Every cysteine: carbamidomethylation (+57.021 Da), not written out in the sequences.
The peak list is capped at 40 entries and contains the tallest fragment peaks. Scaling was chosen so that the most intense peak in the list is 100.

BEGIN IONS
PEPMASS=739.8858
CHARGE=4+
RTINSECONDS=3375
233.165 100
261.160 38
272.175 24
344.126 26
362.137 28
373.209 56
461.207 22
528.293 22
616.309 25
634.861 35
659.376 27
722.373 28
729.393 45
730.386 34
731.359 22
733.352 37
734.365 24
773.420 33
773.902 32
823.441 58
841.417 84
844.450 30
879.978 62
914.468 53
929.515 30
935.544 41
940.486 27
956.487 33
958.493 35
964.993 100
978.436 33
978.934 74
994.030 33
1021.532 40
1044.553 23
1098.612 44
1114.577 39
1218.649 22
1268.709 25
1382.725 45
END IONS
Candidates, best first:
1. APNFSVIWITGMEKPEVVNANTGKPEK | good, 90%
Calculated mass: 2955.5164 Da
Intensity explained: 37%
Protein's organism: Psylliodes chrysocephalus
Peak identities:
373.209 y3+
616.309 b6+
659.376 y6+
729.393 b7+
773.420 y7+
844.450 y8+
914.468 y17++
940.486 y9-H2O+
956.487 y18-NH3++
958.493 y9+
964.993 y18++
1021.532 y19++
1114.577 y20++
1382.725 y13+

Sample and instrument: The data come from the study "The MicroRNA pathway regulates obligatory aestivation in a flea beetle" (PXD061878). The sample derives from Psylliodes chrysocephalus. Proteolytic enzyme: trypsin. These are HCD spectra acquired on Q Exactive.